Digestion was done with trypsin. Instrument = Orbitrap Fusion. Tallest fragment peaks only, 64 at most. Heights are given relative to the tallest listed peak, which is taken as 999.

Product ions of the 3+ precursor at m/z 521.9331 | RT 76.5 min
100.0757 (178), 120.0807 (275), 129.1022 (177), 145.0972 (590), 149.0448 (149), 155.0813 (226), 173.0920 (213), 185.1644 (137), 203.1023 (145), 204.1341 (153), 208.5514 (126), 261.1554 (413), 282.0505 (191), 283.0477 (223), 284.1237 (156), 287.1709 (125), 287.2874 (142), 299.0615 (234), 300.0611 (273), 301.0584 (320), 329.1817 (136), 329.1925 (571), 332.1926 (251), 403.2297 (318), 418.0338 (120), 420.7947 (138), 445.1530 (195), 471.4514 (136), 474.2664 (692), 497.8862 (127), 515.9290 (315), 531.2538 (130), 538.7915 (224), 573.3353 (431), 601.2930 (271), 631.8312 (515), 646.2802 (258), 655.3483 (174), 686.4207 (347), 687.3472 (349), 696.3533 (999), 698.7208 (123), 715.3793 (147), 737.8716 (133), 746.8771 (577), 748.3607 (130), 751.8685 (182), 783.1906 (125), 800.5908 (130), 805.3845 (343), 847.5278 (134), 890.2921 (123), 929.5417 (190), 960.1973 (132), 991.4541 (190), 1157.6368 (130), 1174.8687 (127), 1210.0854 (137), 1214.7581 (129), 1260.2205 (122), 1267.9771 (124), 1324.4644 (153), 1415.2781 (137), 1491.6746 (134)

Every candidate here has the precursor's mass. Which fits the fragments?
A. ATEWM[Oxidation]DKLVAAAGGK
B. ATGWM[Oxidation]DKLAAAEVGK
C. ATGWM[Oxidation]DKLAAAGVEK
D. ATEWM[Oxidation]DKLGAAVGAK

Candidate A: ATEWM[Oxidation]DKLVAAAGGK.

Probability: 99%
Annotated peaks: 696.3533 -> y13 2+ | 474.2664 -> y6 | 145.0972 -> a2 | 746.8771 -> y14 2+ | 631.8312 -> y12 2+ | 573.3353 -> y7 | 261.1554 -> y3 | 687.3472 -> y13-H2O 2+ | 686.4207 -> y8 | 403.2297 -> y5 | 515.9290 -> prec-H2O 3+ | 332.1926 -> y4 | 155.0813 -> b2-H2O | 538.7915 -> y11 2+ | 173.0920 -> b2 | 929.5417 -> y10 | 991.4541 -> b8 | 129.1022 -> y1-H2O | 284.1237 -> b3-H2O | 204.1341 -> y2 | 737.8716 -> y14-H2O 2+ | 287.1709 -> y7 2+